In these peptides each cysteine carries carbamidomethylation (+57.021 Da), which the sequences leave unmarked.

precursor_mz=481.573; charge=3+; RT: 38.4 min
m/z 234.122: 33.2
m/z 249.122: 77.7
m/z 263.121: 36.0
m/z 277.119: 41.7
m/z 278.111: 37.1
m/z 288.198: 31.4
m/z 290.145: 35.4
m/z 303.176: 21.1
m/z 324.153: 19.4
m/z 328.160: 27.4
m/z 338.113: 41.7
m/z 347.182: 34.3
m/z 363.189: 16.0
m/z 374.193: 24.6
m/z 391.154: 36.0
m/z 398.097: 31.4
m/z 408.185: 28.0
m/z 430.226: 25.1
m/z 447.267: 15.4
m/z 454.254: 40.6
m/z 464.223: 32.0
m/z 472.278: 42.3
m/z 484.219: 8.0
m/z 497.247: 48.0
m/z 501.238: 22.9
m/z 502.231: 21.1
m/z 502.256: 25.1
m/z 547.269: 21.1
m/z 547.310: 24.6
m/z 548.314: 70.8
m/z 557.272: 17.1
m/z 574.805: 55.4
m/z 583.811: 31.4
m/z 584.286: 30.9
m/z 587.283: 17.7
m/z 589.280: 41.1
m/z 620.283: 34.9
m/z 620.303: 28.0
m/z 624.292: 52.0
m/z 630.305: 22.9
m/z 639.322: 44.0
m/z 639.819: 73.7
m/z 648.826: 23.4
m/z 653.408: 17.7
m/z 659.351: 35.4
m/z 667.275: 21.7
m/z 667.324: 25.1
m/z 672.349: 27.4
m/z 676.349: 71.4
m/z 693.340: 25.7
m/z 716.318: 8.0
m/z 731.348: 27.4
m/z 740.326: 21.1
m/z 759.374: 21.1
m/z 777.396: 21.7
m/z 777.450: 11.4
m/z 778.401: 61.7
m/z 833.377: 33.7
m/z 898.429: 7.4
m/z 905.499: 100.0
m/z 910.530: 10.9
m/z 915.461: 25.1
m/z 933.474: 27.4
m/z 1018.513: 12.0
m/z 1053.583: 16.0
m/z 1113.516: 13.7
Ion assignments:
363.189 → y3 +ESK
547.310 → y5 +LA
676.349 → y6 +E
777.396 → y7 +T
905.499 → y8 +K
583.811 → y10++ +NF
277.119 → b2 +FE
391.154 → b3 +N
759.374 → y7-H2O
574.805 → y10-H2O++
639.322 → y11-H2O++
639.819 → y11-NH3++
249.122 → a2
472.278 → int(KTEL)
Best candidate: FENFKTELAESK
Assignment confidence: probable
Modified residues: none
Elemental formula: C65H99N15O22
Calculated mass: 1441.7089 Da
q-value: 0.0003
Species: Flavobacterium johnsoniae

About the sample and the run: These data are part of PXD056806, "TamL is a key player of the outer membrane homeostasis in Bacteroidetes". This one is from Flavobacterium johnsoniae. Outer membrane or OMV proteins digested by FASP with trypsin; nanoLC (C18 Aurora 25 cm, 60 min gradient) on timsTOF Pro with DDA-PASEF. Sample conditions: medium: CYE medium. The proteins underwent trypsin digestion. Acquisition was done on timsTOF Pro.